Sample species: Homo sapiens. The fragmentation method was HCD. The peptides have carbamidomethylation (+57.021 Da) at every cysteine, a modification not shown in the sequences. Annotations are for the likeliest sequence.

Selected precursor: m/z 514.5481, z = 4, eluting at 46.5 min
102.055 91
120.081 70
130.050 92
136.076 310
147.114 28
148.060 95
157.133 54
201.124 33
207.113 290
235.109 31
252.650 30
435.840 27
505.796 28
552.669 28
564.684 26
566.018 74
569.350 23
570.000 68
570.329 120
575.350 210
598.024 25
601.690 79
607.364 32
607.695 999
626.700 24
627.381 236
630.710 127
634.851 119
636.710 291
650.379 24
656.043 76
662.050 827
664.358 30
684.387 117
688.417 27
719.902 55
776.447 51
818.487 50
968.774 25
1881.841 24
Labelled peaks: b16^3 (607.695); y17^3 (662.050); immonium Y (136.076); b17^3 (636.710); a2 (207.113); b15^3 (575.350); y10^2 (570.329); y11^2 (634.851); y12^2 (684.387); y1 (148.060); y1-H2O (130.050); immonium E (102.055); y15^3 (570.000); y13^2 (719.902); y14^2 (776.447); b2 (235.109); b4^2 (252.650); b6 (688.417)
Top candidate: AYLRIAVEVVRRLPSPSE (99%)
Modifications: none
Molecular formula: C92H155N27O26
Theoretical neutral mass: 2054.1637 Da
Precursor mass error: -0.2 ppm
Matched intensity: 77%
Bond coverage: 11 of 17
Measured neutral mass: 2054.163 Da